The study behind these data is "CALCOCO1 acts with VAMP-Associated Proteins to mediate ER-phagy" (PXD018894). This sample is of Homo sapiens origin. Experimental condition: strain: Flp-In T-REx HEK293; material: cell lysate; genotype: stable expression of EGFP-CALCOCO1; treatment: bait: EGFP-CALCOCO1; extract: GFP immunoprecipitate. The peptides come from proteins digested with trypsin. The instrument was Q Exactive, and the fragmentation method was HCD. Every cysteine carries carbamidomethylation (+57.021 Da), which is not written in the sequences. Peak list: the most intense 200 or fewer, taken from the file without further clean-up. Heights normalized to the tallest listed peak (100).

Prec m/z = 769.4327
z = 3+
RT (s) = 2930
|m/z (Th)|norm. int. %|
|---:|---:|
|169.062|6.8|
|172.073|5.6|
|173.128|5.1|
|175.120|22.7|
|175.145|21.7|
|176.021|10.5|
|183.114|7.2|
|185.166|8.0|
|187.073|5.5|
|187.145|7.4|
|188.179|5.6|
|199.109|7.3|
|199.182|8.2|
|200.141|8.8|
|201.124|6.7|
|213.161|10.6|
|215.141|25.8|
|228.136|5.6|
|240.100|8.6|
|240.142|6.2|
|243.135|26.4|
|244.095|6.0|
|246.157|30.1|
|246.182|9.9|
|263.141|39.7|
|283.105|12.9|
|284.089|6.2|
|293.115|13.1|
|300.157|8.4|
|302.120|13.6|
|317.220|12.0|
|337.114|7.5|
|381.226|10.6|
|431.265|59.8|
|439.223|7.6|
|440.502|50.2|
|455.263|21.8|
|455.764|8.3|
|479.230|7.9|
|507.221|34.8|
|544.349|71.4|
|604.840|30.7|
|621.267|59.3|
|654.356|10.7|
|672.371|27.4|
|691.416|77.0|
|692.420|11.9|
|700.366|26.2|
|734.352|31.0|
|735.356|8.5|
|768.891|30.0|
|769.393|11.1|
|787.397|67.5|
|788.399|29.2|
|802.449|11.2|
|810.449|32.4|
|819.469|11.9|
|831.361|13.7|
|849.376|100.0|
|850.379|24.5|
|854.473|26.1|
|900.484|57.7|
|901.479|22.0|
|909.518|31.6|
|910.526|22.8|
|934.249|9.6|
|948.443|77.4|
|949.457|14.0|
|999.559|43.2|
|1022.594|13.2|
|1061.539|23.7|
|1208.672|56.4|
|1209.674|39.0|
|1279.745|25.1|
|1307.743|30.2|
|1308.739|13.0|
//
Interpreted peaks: 175.120 y1 +R | 246.157 y2 +A | 672.371 y6 | 787.397 y7 +S(fo) | 900.484 y8 +L | 999.559 y9 +V | 810.449 b7 | 909.518 b8 +V | 455.263 b8²⁺ | 1022.594 b9 +L | 1208.672 b11 +EG | 604.840 b11²⁺ | 1307.743 b12 +V | 654.356 y6-H2O | 199.182 a2 | 1279.745 a12 | 300.157 LEG internal | 455.764 b8²⁺ iso1 | 788.399 y7 iso1 | 910.526 b8 iso1 | 1209.674 b11 iso1 | 1308.739 b12 iso1
Possible peptides:
#1 LLSRPQDVLEGVVLS(fo)PSLEAR [favoured]
#2 LLSRPQDVLEGVVLSPS(fo)LEAR [outside chance]
Same sequence; the site is what is uncertain.
Precursor neutral mass: 2305.276 Da